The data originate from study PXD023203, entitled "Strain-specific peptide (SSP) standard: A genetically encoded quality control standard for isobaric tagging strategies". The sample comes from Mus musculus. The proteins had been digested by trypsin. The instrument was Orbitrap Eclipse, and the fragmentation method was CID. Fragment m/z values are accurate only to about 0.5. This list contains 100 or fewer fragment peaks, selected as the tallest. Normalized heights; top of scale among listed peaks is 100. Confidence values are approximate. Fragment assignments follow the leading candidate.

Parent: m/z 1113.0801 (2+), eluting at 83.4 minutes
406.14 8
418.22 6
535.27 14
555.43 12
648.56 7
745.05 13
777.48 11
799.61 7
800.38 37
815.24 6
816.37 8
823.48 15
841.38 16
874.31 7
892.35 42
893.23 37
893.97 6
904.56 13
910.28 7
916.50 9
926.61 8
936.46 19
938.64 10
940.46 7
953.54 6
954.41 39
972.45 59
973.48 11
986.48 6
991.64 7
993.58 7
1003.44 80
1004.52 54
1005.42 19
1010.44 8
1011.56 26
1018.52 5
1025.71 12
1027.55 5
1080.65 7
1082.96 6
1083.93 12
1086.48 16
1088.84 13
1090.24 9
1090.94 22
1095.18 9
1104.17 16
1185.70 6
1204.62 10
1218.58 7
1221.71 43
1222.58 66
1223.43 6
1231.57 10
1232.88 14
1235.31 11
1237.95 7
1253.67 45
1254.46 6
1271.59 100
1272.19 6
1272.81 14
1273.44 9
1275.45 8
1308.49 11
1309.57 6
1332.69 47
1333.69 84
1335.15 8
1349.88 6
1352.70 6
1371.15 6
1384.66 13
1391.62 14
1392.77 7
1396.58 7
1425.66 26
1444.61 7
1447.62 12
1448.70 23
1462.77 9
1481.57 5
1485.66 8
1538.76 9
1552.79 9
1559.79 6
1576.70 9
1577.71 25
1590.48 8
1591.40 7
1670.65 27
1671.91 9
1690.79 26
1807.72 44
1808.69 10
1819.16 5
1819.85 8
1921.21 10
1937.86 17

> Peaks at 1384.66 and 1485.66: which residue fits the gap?
gap=101.00; residue=threonine (T); residue mass=101.05

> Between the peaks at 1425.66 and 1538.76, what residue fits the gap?
The spacing comes out at 113.10. That corresponds to leucine or isoleucine (L/I), residue mass 113.08.

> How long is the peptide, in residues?
It contains 17 residues.

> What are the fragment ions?
800.38: y6
972.45: y8 +GD
1271.59: y11 +PSD
1384.66: y12 +I
1485.66: y13 +T
1670.65: y15 +GQ
1807.72: y16 +H
904.56: y16^2+
418.22: b1 +[TMTpro]-I
555.43: b2 +H
841.38: b5 +GQT
954.41: b6 +I
1253.67: b9 +PSD
1425.66: b11 +GD
1538.76: b12 +I
893.97: b14^2+ +FT
535.27: y9-H2O^2+
823.48: b5-H2O
936.46: b6-H2O
926.61: a6
1104.17: precursor-H2O^2+
973.48: y8 13C
1808.69: y16 13C

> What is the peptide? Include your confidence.
- [TMTpro]-IHGQTIPSDGDIFTYTR: 0.99

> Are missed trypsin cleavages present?
Zero missed sites.

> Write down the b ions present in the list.
b1, b2, b5, b6, b9, b11, b12 and b14.